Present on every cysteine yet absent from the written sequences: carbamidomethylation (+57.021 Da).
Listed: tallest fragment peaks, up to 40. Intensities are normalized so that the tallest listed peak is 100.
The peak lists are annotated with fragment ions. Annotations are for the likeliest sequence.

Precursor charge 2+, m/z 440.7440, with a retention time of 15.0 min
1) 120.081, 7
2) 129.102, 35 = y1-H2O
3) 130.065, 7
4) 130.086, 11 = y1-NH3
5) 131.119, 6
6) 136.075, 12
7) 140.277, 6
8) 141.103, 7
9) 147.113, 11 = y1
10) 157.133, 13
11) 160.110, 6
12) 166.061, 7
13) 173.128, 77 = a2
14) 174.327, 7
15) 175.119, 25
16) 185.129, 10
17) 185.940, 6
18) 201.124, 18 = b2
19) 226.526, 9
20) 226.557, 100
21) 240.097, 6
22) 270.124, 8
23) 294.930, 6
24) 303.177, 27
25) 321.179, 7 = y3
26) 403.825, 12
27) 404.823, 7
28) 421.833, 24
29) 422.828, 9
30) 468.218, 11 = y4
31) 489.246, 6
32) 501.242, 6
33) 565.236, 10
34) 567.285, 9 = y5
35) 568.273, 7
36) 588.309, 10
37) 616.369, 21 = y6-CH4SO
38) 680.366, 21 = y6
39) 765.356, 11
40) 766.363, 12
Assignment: TVIVM[+15.9949]SSK (confident, 99%)
PTMs: oxidation on M5
Calculated mass: 879.4736 Da
Precursor error: -0.1 ppm
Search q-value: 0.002
Precursor neutral mass: 879.473 Da
Order not shown by the fragments: T1-V2

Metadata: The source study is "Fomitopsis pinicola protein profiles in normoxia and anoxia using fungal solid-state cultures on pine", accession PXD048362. The sample was prepared from Fomitopsis pinicola. Enzymatic digestion was performed using trypsin. MS instrument: Orbitrap Exploris 480.